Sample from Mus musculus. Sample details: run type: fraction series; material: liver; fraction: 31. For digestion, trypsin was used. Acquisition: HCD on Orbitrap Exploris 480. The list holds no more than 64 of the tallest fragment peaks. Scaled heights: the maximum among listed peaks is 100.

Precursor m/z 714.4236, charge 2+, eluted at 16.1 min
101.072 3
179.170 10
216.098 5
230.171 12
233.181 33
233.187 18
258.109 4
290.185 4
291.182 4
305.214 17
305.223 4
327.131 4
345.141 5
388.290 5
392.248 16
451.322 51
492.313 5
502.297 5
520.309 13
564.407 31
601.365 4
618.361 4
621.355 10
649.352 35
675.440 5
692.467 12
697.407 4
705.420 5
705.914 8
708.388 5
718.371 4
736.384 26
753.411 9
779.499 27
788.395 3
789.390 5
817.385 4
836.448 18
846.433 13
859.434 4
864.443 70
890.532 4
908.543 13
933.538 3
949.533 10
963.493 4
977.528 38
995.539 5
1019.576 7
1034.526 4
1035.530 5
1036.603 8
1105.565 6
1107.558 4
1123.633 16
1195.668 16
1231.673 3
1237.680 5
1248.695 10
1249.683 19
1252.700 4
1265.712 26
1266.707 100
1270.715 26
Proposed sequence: [+304.2071]-SQESQIK[+304.2071]
Assignment confidence: high, 99%
Calculated monoisotopic mass: 1426.8277 Da
Cleavages seen: 6 of 6
Neutral mass: 1426.833 Da
Residues whose order the peaks leave open: none
What each peak is: 451.32 -> y1+ | 564.41 -> y2+ | 692.47 -> y3+ | 779.50 -> y4+ | 908.54 -> y5+ | 1036.60 -> y6+ | 392.25 -> b1+ | 520.31 -> b2+ | 649.35 -> b3+ | 736.38 -> b4+ | 864.44 -> b5+ | 977.53 -> b6+ | 675.44 -> y3-NH3+ | 890.53 -> y5-H2O+ | 1019.58 -> y6-NH3+ | 502.30 -> b2-H2O+ | 718.37 -> b4-H2O+ | 846.43 -> b5-H2O+ | 492.31 -> a2+ | 621.36 -> a3+ | 708.39 -> a4+ | 836.45 -> a5+ | 949.53 -> a6+ | 705.42 -> precursor-H2O++ | 705.91 -> precursor-NH3++ | 216.10 -> int. SQ | 258.11 -> int. QE | 327.13 -> int. QES-H2O | 345.14 -> int. QES | 101.07 -> Q immonium | 305.21 -> intact tag